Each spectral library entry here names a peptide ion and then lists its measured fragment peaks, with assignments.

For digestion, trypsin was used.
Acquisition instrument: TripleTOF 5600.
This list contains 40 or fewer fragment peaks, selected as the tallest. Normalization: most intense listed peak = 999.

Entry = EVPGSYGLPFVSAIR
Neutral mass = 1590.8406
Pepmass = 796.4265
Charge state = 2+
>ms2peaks
'155.085': 33
'175.119': 27 (y1)
'201.123': 27 (a2)
'224.103': 36 (internal PGS-H2O)
'229.128': 33
'242.113': 42 (internal PGS)
'331.192': 35
'405.185': 35
'434.197': 35
'444.189': 44
'446.277': 55 (y4)
'462.195': 49 (internal PGSYG)
'502.265': 29 (internal PFVSA)
'540.249': 27
'547.284': 124
'551.222': 35
'557.274': 51
'575.286': 192
'609.237': 44
'616.258': 35
'627.260': 95
'672.300': 42 (b7-H2O)
'682.371': 999 (y13²⁺)
'685.297': 111
'703.314': 95
'717.391': 35
'761.360': 235
'778.318': 36
'787.409': 42 (precursor-H2O²⁺)
'789.460': 935 (y7)
'803.385': 80 (b8)
'902.532': 89 (y8)
'903.557': 27
'959.570': 422 (y9)
'1122.627': 120 (y10)
'1128.577': 42 (b11-H2O)
'1209.654': 85 (y11)
'1266.677': 151 (y12)
'1363.741': 210 (y13)
'1364.712': 27
Est. probability: 0.99

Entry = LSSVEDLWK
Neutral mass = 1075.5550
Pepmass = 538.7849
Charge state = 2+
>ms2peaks
'120.081': 72
'125.110': 65
'130.064': 86
'130.084': 65 (y1-NH3)
'159.098': 216
'173.133': 137
'187.110': 144
'201.119': 86 (b2)
'202.100': 65
'227.063': 86 (internal ED-H2O)
'245.075': 144 (internal ED)
'256.123': 137
'270.149': 116 (b3-H2O)
'288.172': 115
'300.167': 66 (internal LW)
'333.191': 187 (y2)
'344.148': 104
'351.094': 165
'431.172': 65 (internal SVED)
'445.205': 137
'446.273': 86 (y3)
'482.185': 50
'503.231': 86
'518.195': 65
'521.105': 65
'561.294': 43 (y4)
'563.172': 43
'628.374': 43
'631.281': 43 (b6)
'660.890': 43
'690.339': 439 (y5)
'758.451': 43
'768.452': 50
'789.430': 129
'817.411': 43
'858.460': 65
'876.443': 999 (y7)
'903.447': 65
'945.456': 50 (y8-H2O)
'963.473': 348 (y8)
Est. probability: 0.99

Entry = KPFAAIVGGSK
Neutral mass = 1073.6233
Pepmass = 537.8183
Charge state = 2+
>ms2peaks
'110.074': 274
'120.078': 152 (imm. F)
'129.102': 335 (y1-H2O)
'136.075': 91
'147.116': 122 (y1)
'175.118': 122
'191.120': 99 (internal FA-CO)
'217.128': 220
'219.114': 123 (internal FA)
'226.155': 220 (b2)
'234.153': 131
'245.129': 304 (internal PF)
'290.138': 110
'316.168': 289 (internal PFA)
'338.194': 129
'348.192': 252 (y4)
'353.027': 110
'387.207': 388
'447.260': 266 (y5)
'457.231': 123
'473.774': 281 (y10²⁺)
'500.279': 91
'515.292': 91 (b5)
'560.331': 107 (y6)
'582.237': 68
'599.362': 115
'611.347': 76 (b6-NH3)
'613.362': 53 (y7-H2O)
'628.377': 99 (b6)
'631.384': 171 (y7)
'684.404': 68 (y8-H2O)
'702.432': 211
'719.330': 47
'727.452': 68 (b7)
'768.296': 53
'831.484': 76 (y9-H2O)
'849.480': 905 (y9)
'893.481': 53
'946.530': 999 (y10)
'1056.615': 304
Est. probability: 0.99

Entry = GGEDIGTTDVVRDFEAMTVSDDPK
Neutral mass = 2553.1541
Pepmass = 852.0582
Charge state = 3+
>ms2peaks
'244.095': 97 (b3)
'244.167': 638 (y2)
'245.076': 101 (internal ED)
'341.110': 71 (b4-H2O)
'359.119': 405 (b4)
'426.199': 97
'427.180': 137
'444.208': 317 (a5)
'454.194': 84 (b5-H2O)
'472.203': 326 (b5)
'474.222': 89 (y4)
'561.253': 172 (y5)
'630.269': 84 (b7)
'660.319': 147 (y6)
'699.284': 75
'700.283': 115
'758.330': 90
'761.365': 223 (y7)
'776.334': 150
'817.350': 163
'833.370': 71
'834.382': 522
'892.405': 168 (y8)
'963.452': 161 (y9)
'1092.481': 163 (y10)
'1465.646': 71
'1591.712': 78 (b15)
'1681.729': 80
'1782.792': 70
'1793.802': 74 (b17)
'1823.850': 70 (y16)
'1839.799': 515
'1924.880': 150 (y17)
'2025.939': 159 (y18)
'2064.955': 101 (y19-H2O)
'2082.963': 999 (y19)
'2196.045': 155 (y20)
'2311.030': 158 (b22)
'2536.148': 176
'2554.153': 845 (precursor)
Est. probability: 0.99

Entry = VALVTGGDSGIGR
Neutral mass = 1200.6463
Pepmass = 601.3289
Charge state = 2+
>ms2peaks
'143.117': 27 (a2)
'159.087': 15
'171.114': 149 (b2)
'175.117': 21 (y1)
'185.164': 42 (internal LV-CO)
'187.072': 21
'213.160': 24 (internal LV)
'215.116': 24 (y2-NH3)
'232.145': 23
'239.177': 60
'272.161': 21
'284.200': 199 (b3)
'314.211': 15 (internal LVT)
'355.272': 60 (a4)
'367.227': 24
'371.235': 18
'374.135': 18
'383.270': 66 (b4)
'385.238': 26
'402.256': 18
'457.166': 18
'459.225': 18
'466.305': 18 (b5-H2O)
'484.314': 28 (b5)
'489.282': 277 (y5)
'499.266': 24
'516.286': 24 (y11²⁺)
'583.286': 21
'592.328': 27 (precursor-H2O²⁺)
'604.319': 42
'661.325': 102 (y7)
'718.348': 476 (y8)
'775.374': 30
'779.359': 24
'801.378': 31 (y9-H2O)
'819.396': 999 (y9)
'820.388': 18
'918.463': 330 (y10)
'1031.546': 99 (y11)
'1102.587': 48 (y12)
Est. probability: 0.95
Other candidates: VAIVTGGDSGIGR (confidence 0.05)